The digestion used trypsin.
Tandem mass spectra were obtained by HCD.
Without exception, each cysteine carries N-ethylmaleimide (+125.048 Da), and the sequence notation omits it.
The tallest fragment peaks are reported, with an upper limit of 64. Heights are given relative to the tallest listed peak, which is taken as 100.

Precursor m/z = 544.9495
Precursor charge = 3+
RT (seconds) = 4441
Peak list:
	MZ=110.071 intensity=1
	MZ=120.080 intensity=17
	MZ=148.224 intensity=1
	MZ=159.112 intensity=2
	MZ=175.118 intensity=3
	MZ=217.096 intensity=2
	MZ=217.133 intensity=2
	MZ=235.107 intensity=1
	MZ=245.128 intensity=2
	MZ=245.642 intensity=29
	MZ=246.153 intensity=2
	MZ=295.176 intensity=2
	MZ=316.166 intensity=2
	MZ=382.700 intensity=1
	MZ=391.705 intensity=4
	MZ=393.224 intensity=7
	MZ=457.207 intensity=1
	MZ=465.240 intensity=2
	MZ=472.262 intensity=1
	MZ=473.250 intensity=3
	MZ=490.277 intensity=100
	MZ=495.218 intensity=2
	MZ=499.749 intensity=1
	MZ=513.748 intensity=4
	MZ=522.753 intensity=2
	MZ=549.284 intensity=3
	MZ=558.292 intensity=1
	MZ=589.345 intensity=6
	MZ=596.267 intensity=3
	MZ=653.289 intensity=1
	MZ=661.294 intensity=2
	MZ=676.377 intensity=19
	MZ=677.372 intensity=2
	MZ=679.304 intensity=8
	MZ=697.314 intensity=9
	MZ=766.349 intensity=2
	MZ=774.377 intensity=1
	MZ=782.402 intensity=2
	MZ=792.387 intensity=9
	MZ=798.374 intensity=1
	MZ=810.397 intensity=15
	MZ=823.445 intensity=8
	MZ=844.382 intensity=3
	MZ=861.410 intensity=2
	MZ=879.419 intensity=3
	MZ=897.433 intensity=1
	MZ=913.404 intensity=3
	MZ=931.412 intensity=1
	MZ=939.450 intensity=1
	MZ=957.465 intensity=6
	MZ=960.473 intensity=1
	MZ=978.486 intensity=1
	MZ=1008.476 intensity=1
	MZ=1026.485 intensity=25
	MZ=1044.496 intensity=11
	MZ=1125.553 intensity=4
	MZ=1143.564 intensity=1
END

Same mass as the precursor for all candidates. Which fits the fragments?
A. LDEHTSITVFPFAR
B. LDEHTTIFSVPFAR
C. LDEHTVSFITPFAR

LDEHTTIFSVPFAR, option B.

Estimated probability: 0.99
Identified fragments:
m/z 110.071: imm. H
m/z 120.080: imm. F
m/z 175.118: y1
m/z 217.096: internal-FS-H2O
m/z 217.133: internal-PF-CO
m/z 235.107: internal-FS
m/z 245.128: internal-PF
m/z 245.642: y4++
m/z 246.153: y2
m/z 295.176: y5++
m/z 316.166: internal-PFA
m/z 393.224: y3
m/z 472.262: y4-H2O
m/z 473.250: y4-NH3
m/z 490.277: y4
m/z 495.218: b4
m/z 513.748: b9-H2O++
m/z 522.753: b9++
m/z 589.345: y5
m/z 596.267: b5
m/z 676.377: y6
m/z 679.304: b6-H2O
m/z 697.314: b6
m/z 782.402: a7
m/z 792.387: b7-H2O
m/z 810.397: b7
m/z 823.445: y7
m/z 939.450: b8-H2O
m/z 957.465: b8
m/z 1026.485: b9-H2O
m/z 1044.496: b9
m/z 1125.553: b10-H2O
m/z 1143.564: b10